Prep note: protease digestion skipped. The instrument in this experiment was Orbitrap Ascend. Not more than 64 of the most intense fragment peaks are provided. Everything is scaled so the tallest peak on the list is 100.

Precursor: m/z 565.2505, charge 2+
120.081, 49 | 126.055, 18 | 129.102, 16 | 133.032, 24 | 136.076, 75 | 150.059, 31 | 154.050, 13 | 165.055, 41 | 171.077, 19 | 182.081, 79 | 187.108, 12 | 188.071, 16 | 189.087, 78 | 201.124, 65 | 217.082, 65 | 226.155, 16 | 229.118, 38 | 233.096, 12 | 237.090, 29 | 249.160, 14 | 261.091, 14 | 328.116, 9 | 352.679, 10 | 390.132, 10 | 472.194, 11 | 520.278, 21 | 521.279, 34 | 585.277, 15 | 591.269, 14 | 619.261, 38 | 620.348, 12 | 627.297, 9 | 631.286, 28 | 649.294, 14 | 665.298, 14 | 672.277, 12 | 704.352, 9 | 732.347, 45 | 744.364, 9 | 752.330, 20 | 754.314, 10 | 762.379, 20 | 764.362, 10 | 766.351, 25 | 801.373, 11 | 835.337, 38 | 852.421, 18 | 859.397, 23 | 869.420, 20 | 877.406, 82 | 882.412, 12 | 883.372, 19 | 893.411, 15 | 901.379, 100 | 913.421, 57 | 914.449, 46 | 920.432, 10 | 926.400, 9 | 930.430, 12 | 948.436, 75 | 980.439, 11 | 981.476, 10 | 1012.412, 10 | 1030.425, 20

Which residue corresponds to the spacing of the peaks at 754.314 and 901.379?
The step is 147.065; phenylalanine (F) has residue mass 147.068 and matches it.

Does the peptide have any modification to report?
No reportable modification.

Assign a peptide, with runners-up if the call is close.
{"VEFKMEESM": "very high"}

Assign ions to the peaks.
120.081 -> F immonium; 150.059 -> y1; 201.124 -> a2; 229.118 -> b2; 237.090 -> y2; 390.132 -> internal-MEE; 754.314 -> y6; 764.362 -> b6; 883.372 -> y7-H2O; 893.411 -> b7; 901.379 -> y7; 980.439 -> b8; 1012.412 -> y8-H2O; 1030.425 -> y8

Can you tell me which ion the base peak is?
m/z 901.379 corresponds to y7, i.e. the last 7 residues (FKMEESM), charge 1+.

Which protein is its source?
Heterogeneous nuclear ribonucleoprotein M (HNRNPM, P52272), residues 117 to 125.